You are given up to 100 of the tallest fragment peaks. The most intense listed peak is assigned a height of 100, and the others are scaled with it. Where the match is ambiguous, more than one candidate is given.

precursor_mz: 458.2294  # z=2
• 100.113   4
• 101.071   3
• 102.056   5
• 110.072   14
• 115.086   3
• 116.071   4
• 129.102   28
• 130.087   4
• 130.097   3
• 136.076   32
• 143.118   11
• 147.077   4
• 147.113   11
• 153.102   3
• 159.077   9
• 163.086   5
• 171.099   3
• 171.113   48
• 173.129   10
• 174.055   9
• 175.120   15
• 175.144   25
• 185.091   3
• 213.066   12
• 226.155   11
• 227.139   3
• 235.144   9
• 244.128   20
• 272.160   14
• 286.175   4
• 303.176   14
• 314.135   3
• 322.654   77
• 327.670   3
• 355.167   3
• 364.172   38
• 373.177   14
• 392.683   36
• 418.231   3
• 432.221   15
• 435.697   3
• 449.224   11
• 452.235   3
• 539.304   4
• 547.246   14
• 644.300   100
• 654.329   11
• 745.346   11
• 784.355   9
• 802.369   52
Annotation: y1 = 175.120 | y2 = 303.176 | y3 = 432.221 | y4 = 547.246 | y5 = 644.300 | y5++ = 322.654 | y6 = 745.346 | y6++ = 373.177 | y7 = 802.369 | b2 = 171.113 | b3 = 272.160 | y6-H2O++ = 364.172 | y7-H2O = 784.355 | y7-H2O++ = 392.683 | b2-H2O = 153.102 | a2 = 143.118 | prec-H2O++ = 449.224 | internal GT = 159.077 | internal TPD = 314.135 | Imm-Q = 101.071 | Imm-E = 102.056
Likeliest peptide: IGTPDEQR (0.99)
PTMs: none | Molecular formula: C37H62N12O15 | Calculated monoisotopic mass: 914.4458 Da | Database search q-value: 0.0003 | Measured neutral mass: 914.444 Da | Specificity: one end was not made by the enzyme | Order taken from the database: none

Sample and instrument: Digestion of the proteins employed trypsin. Instrument used: Q Exactive.